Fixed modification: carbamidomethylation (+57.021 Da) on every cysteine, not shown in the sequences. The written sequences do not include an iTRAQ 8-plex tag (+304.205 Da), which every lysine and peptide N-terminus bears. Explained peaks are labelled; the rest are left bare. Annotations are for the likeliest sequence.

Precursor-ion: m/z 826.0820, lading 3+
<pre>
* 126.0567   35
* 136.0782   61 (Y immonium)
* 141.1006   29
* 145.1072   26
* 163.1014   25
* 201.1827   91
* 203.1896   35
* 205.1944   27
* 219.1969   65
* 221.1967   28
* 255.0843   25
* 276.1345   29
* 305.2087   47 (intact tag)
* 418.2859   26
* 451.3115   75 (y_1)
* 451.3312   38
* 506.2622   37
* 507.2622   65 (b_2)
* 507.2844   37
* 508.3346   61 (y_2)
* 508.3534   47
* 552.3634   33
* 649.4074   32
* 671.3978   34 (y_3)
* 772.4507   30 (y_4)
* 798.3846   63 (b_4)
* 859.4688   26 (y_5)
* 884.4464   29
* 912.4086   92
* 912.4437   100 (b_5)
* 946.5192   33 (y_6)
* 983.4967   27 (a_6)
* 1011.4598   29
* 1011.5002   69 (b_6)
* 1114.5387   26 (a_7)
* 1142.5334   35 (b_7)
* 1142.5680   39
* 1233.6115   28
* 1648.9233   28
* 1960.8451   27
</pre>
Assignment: SDYQNVMIFQSSTYGK
Match probability: 99%
Modifications: only the fixed ones
Calculated mass: 2475.2565 Da
Error: -13.1 ppm
Bonds covered: 11 of 15
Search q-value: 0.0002
Measured neutral mass: 2475.224 Da
Residues whose order the peaks leave open: S1-D2, Y3-Q4, I8-Q10

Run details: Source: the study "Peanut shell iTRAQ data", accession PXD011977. The sample material stems from Arachis hypogaea. The sample: run type: fraction series; material: shell; extract: high-pH reversed-phase peptide fraction; itraq channels: mixed treatment conditions. The protein sample was treated with trypsin for digestion. Instrument used: TripleTOF 5600.